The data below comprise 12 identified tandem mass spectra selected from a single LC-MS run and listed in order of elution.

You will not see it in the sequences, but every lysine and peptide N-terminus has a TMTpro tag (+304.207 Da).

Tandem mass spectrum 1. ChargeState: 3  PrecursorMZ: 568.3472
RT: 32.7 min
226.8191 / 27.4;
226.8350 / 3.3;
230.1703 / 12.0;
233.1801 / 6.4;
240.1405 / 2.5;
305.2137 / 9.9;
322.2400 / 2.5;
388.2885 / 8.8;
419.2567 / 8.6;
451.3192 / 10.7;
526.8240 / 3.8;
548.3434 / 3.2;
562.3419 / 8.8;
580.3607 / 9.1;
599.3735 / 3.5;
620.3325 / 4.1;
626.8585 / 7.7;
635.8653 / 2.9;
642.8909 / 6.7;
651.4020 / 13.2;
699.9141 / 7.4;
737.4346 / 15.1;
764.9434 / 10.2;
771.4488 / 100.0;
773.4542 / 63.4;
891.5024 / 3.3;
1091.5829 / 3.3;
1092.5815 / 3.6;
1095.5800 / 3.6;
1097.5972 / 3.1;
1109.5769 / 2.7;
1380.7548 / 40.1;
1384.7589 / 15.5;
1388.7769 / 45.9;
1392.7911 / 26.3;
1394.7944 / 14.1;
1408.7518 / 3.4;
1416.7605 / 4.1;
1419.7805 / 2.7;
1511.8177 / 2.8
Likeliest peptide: NSNKAEK
How sure: fairly confident, 90%
Competing matches: n/a
Elemental formula: C55[13C]21H130N14[15N]6O22; Theoretical neutral mass: 1702.0195 Da; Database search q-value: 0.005; From protein: Large ribosomal subunit protein uL3 (rplC, Q6MJ15); Observed mass: 1702.020 Da; Order taken from the database: none
What each peak is: y1 = 451.3192 | y2 = 580.3607 | y3 = 651.4020 | y5²⁺ = 599.3735 | y6²⁺ = 642.8909 | b1 = 419.2567 | b3 = 620.3325 | b4²⁺ = 526.8240 | b5²⁺ = 562.3419 | b6²⁺ = 626.8585 | intact tag = 305.2137

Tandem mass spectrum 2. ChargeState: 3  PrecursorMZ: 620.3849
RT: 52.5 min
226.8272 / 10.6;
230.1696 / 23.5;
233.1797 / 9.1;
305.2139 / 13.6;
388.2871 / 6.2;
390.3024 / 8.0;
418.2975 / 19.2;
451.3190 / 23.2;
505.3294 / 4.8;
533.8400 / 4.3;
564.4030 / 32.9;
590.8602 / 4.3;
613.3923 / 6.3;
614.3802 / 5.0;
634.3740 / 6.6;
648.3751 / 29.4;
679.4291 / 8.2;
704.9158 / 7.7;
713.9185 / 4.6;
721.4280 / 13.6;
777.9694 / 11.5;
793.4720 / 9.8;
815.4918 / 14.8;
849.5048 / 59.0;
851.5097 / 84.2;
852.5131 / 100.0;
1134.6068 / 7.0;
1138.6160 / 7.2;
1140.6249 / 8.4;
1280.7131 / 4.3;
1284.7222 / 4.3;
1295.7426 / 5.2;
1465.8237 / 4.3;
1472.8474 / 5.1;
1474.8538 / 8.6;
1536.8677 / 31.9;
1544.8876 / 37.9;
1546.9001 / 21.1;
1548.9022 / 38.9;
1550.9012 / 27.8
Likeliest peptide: LSEKNDLK
How sure: confident, 99%
Competing matches: n/a
Elemental formula: C64[13C]21H146N14[15N]6O24; Theoretical neutral mass: 1858.1345 Da; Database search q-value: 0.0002; From protein: Uncharacterized protein (Bd0738, Q6MPV2); Observed mass: 1858.133 Da; Order taken from the database: none
What each peak is: y1 = 451.3190 | y2 = 564.4030 | y3 = 679.4291 | y4 = 793.4720 | y5²⁺ = 613.3923 | y7²⁺ = 721.4280 | b1 = 418.2975 | b2 = 505.3294 | b3 = 634.3740 | b4²⁺ = 533.8400 | b5²⁺ = 590.8602 | b6 = 1295.7426 | b6²⁺ = 648.3751 | b7²⁺ = 704.9158 | a1 = 390.3024 | prec-H2O³⁺ = 614.3802 | intact tag = 305.2139

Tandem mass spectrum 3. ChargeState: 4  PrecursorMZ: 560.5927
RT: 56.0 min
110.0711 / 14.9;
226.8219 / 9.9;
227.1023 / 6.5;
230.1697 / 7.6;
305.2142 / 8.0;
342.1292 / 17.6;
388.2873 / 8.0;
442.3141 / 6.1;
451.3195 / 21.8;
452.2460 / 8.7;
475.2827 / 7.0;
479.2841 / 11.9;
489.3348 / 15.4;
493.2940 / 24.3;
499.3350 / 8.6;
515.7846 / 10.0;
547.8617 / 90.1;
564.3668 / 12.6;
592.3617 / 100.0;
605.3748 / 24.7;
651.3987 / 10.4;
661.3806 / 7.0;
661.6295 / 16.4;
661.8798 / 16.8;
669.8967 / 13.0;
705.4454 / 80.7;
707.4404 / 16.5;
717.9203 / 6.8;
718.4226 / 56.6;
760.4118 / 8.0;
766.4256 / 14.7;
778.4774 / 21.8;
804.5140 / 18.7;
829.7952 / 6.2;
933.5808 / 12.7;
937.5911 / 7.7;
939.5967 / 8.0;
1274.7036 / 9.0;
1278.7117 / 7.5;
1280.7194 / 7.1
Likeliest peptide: STVIVPEDPNKK
How sure: confident, 99%
Competing matches: n/a
Elemental formula: C82[13C]21H174N18[15N]6O29; Theoretical neutral mass: 2238.3405 Da; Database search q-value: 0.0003; From protein: Uncharacterized protein (Bd2573, Q6MK40); Observed mass: 2238.342 Da; Order taken from the database: S1-T2
What each peak is: y1 = 451.3195 | y2²⁺ = 442.3141 | y3²⁺ = 499.3350 | y4²⁺ = 547.8617 | y5²⁺ = 605.3748 | y6²⁺ = 669.8967 | y7²⁺ = 718.4226 | y7³⁺ = 479.2841 | b2 = 493.2940 | b3 = 592.3617 | b4 = 705.4454 | b5 = 804.5140 | y6-NH3²⁺ = 661.3806 | b2-H2O = 475.2827 | a3 = 564.3668 | internal-PE = 227.1023 | internal-PED = 342.1292 | intact tag = 305.2142
Apparently also in the isolation window: ALAFAHDEAK, 3+, precursor 560.99. Ions: b2 = 489.3348 | y3 = 651.3987 | b4 = 707.4404 | y4 = 766.4256 | b5 = 778.4774

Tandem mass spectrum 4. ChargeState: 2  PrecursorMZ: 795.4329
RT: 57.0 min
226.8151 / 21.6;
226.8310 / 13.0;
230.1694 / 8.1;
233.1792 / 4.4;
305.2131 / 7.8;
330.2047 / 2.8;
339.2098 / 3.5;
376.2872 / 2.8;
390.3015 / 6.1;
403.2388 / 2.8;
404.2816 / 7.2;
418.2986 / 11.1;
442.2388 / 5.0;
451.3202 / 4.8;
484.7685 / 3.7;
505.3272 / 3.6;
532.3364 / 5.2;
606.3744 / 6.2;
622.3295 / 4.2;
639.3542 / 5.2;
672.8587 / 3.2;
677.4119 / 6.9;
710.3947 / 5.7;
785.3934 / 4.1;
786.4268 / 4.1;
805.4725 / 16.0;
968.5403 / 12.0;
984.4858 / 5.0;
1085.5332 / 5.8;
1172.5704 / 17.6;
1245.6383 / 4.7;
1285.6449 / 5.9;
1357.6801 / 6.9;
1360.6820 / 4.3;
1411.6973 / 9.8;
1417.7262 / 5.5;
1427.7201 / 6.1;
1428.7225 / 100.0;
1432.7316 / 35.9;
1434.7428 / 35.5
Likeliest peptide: LSTAQYYNVAR
How sure: confident, 99%
Competing matches: n/a
Elemental formula: C65[13C]7H113N17[15N]2O21; Theoretical neutral mass: 1588.8534 Da; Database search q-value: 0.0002; From protein: Serine aminopeptidase S33 domain-containing protein (Bd0878, Q6MPH6); Observed mass: 1588.851 Da; Order taken from the database: Y7-N8, V9-R11
What each peak is: y5 = 622.3295 | y6 = 785.3934 | y8 = 984.4858 | y9 = 1085.5332 | y10 = 1172.5704 | b1 = 418.2986 | b2 = 505.3272 | b3 = 606.3744 | b4 = 677.4119 | b5 = 805.4725 | b6 = 968.5403 | b8 = 1245.6383 | y4-NH3 = 442.2388 | a1 = 390.3015 | prec-H2O²⁺ = 786.4268 | intact tag = 305.2131

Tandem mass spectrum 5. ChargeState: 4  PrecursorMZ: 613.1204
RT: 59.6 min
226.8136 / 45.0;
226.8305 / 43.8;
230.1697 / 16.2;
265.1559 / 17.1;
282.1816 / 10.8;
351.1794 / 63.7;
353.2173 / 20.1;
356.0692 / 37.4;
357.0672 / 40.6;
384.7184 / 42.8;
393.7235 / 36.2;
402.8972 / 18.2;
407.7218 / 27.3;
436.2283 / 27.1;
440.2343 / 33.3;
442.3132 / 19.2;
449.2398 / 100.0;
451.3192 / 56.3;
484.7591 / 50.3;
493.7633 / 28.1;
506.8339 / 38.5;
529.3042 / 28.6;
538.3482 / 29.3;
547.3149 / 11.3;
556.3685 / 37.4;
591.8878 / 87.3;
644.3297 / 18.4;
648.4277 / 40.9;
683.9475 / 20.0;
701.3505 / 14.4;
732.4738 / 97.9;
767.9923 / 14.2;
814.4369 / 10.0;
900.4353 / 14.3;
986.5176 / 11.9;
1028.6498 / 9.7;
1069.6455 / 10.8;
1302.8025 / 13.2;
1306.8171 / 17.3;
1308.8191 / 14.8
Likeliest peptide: SHDGLTAPAIAVEKK
How sure: confident, 99%
Competing matches: n/a
Elemental formula: C91[13C]21H188N22[15N]6O31; Theoretical neutral mass: 2448.4522 Da; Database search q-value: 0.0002; From protein: Large ribosomal subunit protein bL32 (rpmF, Q6MLJ4); Observed mass: 2448.452 Da; Order taken from the database: S1-H2
What each peak is: y1 = 451.3192 | y2²⁺ = 442.3132 | y3²⁺ = 506.8339 | y4²⁺ = 556.3685 | y5²⁺ = 591.8878 | y6²⁺ = 648.4277 | y7²⁺ = 683.9475 | y8²⁺ = 732.4738 | y9²⁺ = 767.9923 | b2 = 529.3042 | b2²⁺ = 265.1559 | b3 = 644.3297 | b4 = 701.3505 | b4²⁺ = 351.1794 | b5 = 814.4369 | b5²⁺ = 407.7218 | b7 = 986.5176 | b7²⁺ = 493.7633 | b6-H2O²⁺ = 449.2398 | b7-H2O²⁺ = 484.7591 | internal-PAI = 282.1816 | internal-APAI = 353.2173

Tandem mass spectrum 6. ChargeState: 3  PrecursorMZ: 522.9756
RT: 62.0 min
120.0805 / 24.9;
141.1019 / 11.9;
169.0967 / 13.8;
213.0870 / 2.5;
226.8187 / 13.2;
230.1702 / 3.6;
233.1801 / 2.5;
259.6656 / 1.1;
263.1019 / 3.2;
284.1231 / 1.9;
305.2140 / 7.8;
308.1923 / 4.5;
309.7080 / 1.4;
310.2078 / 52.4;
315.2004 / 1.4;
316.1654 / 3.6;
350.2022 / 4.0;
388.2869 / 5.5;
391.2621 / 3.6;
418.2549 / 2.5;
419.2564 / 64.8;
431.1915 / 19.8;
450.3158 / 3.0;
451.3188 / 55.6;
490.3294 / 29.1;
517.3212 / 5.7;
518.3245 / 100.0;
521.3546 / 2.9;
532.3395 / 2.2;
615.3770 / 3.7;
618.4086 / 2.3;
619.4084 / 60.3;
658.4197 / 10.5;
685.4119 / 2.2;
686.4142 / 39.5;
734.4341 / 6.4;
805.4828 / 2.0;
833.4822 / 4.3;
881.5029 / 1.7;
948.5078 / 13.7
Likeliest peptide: NVPAFDPAK
How sure: confident, 99%
Competing matches: n/a
Elemental formula: C60[13C]14H117N13[15N]4O19; Theoretical neutral mass: 1565.9063 Da; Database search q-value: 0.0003; From protein: Uncharacterized protein (Bd2030, Q6MLI0); Observed mass: 1565.905 Da; Order taken from the database: P7-A8
What each peak is: y1 = 451.3188 | y3 = 619.4084 | y3²⁺ = 310.2078 | y4 = 734.4341 | y5 = 881.5029 | b1 = 419.2564 | b2 = 518.3245 | b3 = 615.3770 | b4 = 686.4142 | b5 = 833.4822 | b6 = 948.5078 | a1 = 391.2621 | a2 = 490.3294 | a4 = 658.4197 | a5 = 805.4828 | internal-PA-CO = 141.1019 | internal-PA = 169.0967 | internal-DP = 213.0870 | internal-FD = 263.1019 | internal-DPA = 284.1231 | internal-PAF = 316.1654 | internal-PAFD = 431.1915 | imm(F) = 120.0805 | intact tag = 305.2140

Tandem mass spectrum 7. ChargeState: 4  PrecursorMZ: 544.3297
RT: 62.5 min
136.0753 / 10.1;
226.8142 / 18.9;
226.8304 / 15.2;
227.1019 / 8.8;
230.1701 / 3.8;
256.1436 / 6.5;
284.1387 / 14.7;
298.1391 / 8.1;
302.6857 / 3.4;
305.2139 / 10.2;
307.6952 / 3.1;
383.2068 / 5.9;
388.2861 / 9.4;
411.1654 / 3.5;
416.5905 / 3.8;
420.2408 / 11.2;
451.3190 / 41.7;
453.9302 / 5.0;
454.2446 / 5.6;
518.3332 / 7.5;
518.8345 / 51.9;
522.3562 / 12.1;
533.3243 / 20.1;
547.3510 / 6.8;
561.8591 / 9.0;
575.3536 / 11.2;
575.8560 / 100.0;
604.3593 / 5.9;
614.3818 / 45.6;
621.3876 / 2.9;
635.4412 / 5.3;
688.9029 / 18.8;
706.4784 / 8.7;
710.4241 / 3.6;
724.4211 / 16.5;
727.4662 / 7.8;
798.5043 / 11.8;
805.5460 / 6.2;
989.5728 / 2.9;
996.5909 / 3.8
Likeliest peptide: DLAKNPEALYK
How sure: confident, 99%
Competing matches: n/a
Elemental formula: C81[13C]21H167N17[15N]6O27; Theoretical neutral mass: 2173.2928 Da; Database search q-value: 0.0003; From protein: Isovaleryl-CoA dehydrogenase (Bd1201, Q6MNP2); Observed mass: 2173.290 Da; Order taken from the database: P6-E7
What each peak is: y1 = 451.3190 | y2 = 614.3818 | y2²⁺ = 307.6952 | y3 = 727.4662 | y4 = 798.5043 | b1 = 420.2408 | b2 = 533.3243 | b3 = 604.3593 | b4²⁺ = 518.8345 | b5²⁺ = 575.8560 | b7²⁺ = 688.9029 | b8²⁺ = 724.4211 | internal-PE = 227.1019 | internal-PEA = 298.1391 | internal-KN = 547.3510 | imm(Y) = 136.0753 | intact tag = 305.2139

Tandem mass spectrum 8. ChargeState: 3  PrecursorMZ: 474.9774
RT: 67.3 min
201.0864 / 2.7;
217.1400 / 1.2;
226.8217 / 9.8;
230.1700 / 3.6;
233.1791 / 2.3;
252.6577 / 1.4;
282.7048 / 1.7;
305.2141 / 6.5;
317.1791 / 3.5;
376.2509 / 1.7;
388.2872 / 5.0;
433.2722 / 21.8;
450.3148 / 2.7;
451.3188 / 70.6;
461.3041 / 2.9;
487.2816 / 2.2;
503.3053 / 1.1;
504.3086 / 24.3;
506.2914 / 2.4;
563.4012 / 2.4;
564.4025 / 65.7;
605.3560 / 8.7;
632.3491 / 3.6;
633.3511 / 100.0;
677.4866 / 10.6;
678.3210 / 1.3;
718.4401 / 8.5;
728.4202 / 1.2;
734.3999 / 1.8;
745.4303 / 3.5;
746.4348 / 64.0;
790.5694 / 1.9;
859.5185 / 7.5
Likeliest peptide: QAELILK
How sure: confident, 99%
Competing matches: n/a
Elemental formula: C53[13C]14H117N11[15N]4O17; Theoretical neutral mass: 1421.9103 Da; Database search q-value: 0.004; From protein: Putative hydrolase (Bd0407, Q6MQQ3); Observed mass: 1421.910 Da; Order taken from the database: none
What each peak is: y1 = 451.3188 | y2 = 564.4025 | y2²⁺ = 282.7048 | y3 = 677.4866 | y4 = 790.5694 | b1 = 433.2722 | b2 = 504.3086 | b3 = 633.3511 | b4 = 746.4348 | b5 = 859.5185 | b2-NH3 = 487.2816 | b4-H2O = 728.4202 | a3 = 605.3560 | a4 = 718.4401 | internal-AE = 201.0864 | intact tag = 305.2141

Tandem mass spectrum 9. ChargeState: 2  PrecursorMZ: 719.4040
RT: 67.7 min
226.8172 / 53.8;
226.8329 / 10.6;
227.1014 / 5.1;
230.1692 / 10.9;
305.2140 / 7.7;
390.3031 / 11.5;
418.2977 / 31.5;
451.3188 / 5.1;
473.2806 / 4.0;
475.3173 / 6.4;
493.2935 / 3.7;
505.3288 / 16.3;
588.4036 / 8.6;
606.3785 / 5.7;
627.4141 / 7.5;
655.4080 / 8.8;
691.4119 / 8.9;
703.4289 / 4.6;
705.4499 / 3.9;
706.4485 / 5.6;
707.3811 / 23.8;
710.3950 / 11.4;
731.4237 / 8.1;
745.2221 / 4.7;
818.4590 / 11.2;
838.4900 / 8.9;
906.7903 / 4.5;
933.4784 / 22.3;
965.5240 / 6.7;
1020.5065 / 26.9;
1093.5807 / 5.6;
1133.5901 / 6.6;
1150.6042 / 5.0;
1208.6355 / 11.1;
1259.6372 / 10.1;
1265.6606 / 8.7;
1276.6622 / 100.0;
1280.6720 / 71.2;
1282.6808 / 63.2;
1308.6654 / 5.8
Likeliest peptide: LSPESFQGLR
How sure: confident, 99%
Competing matches: n/a
Elemental formula: C58[13C]7H105N15[15N]2O19; Theoretical neutral mass: 1436.7948 Da; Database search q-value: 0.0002; From protein: Penicillin G acylase (Bd2313, Q6MKS0); Observed mass: 1436.793 Da; Order taken from the database: P3-E4, L9-R10
What each peak is: y4 = 473.2806 | y6 = 707.3811 | y8 = 933.4784 | y9 = 1020.5065 | b1 = 418.2977 | b2 = 505.3288 | b4 = 731.4237 | b5 = 818.4590 | b6 = 965.5240 | b7 = 1093.5807 | b8 = 1150.6042 | a1 = 390.3031 | a4 = 703.4289 | prec-H2O²⁺ = 710.3950 | intact tag = 305.2140

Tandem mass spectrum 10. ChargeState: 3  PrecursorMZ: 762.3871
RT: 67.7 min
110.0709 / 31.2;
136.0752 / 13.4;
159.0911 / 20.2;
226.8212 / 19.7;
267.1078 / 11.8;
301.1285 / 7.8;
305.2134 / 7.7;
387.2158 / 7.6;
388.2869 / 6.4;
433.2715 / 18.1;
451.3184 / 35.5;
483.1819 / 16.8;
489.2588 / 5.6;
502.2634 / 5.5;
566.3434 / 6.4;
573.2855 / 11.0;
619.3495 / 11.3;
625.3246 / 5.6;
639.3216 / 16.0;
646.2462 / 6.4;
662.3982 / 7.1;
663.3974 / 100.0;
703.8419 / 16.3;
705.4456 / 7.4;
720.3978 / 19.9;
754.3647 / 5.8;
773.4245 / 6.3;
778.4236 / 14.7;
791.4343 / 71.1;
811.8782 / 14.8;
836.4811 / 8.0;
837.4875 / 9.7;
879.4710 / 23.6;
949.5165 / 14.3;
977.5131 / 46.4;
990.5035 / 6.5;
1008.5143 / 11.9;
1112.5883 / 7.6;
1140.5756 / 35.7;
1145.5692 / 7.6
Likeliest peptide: QWTAWYHETDPDK
How sure: confident, 99%
Competing matches: n/a
Elemental formula: C93[13C]14H151N21[15N]4O30; Theoretical neutral mass: 2284.1410 Da; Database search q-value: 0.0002; From protein: 2-methylcitrate dehydratase (Bd2500, Q6MKA6); Observed mass: 2284.139 Da; Order taken from the database: none
What each peak is: y1 = 451.3184 | y2 = 566.3434 | y3 = 663.3974 | y4 = 778.4236 | y5 = 879.4710 | y6 = 1008.5143 | y7 = 1145.5692 | y7²⁺ = 573.2855 | b1 = 433.2715 | b2 = 619.3495 | b3 = 720.3978 | b4 = 791.4343 | b5 = 977.5131 | b6 = 1140.5756 | b7²⁺ = 639.3216 | b8²⁺ = 703.8419 | b9²⁺ = 754.3647 | b10²⁺ = 811.8782 | y6-H2O = 990.5035 | b4-H2O = 773.4245 | a5 = 949.5165 | a6 = 1112.5883 | internal-HE = 267.1078 | internal-YH = 301.1285 | internal-HETD = 483.1819 | imm(H) = 110.0709 | imm(Y) = 136.0752 | imm(W) = 159.0911 | intact tag = 305.2134

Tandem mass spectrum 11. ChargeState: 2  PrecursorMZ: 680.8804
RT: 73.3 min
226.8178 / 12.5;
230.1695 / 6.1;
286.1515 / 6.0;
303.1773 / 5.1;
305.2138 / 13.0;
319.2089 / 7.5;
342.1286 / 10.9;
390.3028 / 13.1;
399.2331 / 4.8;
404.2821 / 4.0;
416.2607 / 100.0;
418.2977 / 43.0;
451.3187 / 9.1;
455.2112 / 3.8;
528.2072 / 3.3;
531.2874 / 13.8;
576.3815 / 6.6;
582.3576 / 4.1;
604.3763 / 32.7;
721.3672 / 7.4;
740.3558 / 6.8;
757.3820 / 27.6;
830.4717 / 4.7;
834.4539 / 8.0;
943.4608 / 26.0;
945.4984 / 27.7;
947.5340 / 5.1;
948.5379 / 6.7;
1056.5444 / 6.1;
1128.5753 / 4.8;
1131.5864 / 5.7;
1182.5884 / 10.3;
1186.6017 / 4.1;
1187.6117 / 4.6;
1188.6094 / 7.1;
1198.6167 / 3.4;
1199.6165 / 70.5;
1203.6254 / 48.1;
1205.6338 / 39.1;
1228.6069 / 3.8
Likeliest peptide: LWPEDIGAR
How sure: confident, 99%
Competing matches: n/a
Elemental formula: C56[13C]7H98N14[15N]2O17; Theoretical neutral mass: 1359.7471 Da; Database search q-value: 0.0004; From protein: Glutathione S-transferase family protein (gst, Q6MIC7); Observed mass: 1359.746 Da; Order taken from the database: P3-E4, G7-R9
What each peak is: y3 = 303.1773 | y4 = 416.2607 | y5 = 531.2874 | y7 = 757.3820 | y8 = 943.4608 | b1 = 418.2977 | b2 = 604.3763 | b4 = 830.4717 | b5 = 945.4984 | y3-NH3 = 286.1515 | y4-NH3 = 399.2331 | y7-NH3 = 740.3558 | a1 = 390.3028 | a2 = 576.3815 | internal-PED = 342.1286 | internal-PEDI = 455.2112 | internal-WPED = 528.2072 | intact tag = 305.2138

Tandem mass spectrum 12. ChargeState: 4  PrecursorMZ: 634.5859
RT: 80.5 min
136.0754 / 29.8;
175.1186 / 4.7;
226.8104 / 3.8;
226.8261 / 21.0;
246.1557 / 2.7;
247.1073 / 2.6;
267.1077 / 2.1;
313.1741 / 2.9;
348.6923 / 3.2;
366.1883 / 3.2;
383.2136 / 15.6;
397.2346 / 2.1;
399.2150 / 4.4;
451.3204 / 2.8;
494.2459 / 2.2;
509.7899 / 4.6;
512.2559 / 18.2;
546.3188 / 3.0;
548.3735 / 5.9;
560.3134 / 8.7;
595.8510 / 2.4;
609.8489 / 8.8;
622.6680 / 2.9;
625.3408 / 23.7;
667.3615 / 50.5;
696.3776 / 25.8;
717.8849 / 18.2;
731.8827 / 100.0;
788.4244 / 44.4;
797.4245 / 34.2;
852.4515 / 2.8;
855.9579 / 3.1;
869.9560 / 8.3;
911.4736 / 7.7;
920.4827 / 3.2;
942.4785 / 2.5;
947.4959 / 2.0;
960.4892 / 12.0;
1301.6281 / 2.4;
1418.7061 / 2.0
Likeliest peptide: NAFRPQTVDELYTALEHAR
How sure: confident, 99%
Competing matches: n/a
Elemental formula: C106[13C]7H176N30[15N]2O34; Theoretical neutral mass: 2534.3202 Da; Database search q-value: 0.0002; From protein: 1,4-dihydroxy-2-naphthoyl-CoA synthase (menB, Q6MHP8); Observed mass: 2534.314 Da; Order taken from the database: N1-R4, P5-Q6
What each peak is: y1 = 175.1186 | y2 = 246.1557 | y3 = 383.2136 | y4 = 512.2559 | y5 = 625.3408 | y5²⁺ = 313.1741 | y6 = 696.3776 | y6²⁺ = 348.6923 | y7 = 797.4245 | y7²⁺ = 399.2150 | y8 = 960.4892 | b4²⁺ = 397.2346 | b6²⁺ = 509.7899 | b7²⁺ = 560.3134 | b8²⁺ = 609.8489 | b9²⁺ = 667.3615 | b10²⁺ = 731.8827 | b11²⁺ = 788.4244 | b12²⁺ = 869.9560 | b13²⁺ = 920.4827 | y3-NH3 = 366.1883 | y4-H2O = 494.2459 | y8-H2O = 942.4785 | b13-H2O²⁺ = 911.4736 | internal-EH = 267.1077 | imm(Y) = 136.0754

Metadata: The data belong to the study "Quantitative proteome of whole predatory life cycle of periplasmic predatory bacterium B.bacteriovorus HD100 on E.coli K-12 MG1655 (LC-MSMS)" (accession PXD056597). The sample was taken from Bdellovibrio bacteriovorus HD100. The study measures the proteome of the predatory bacterium Bdellovibrio bacteriovorus HD100 across its whole predatory life cycle on Escherichia coli K-12 MG1655 prey, sampling from 15 min to 7 h after mixing, plus attack-phase predator and prey-only controls. Each biological replicate (five in total) was TMTpro 18-plex labelled with a pooled reference, then fractionated at high pH before LC-MS/MS. Digest: trypsin. Mass spectrometer: Orbitrap Fusion Lumos.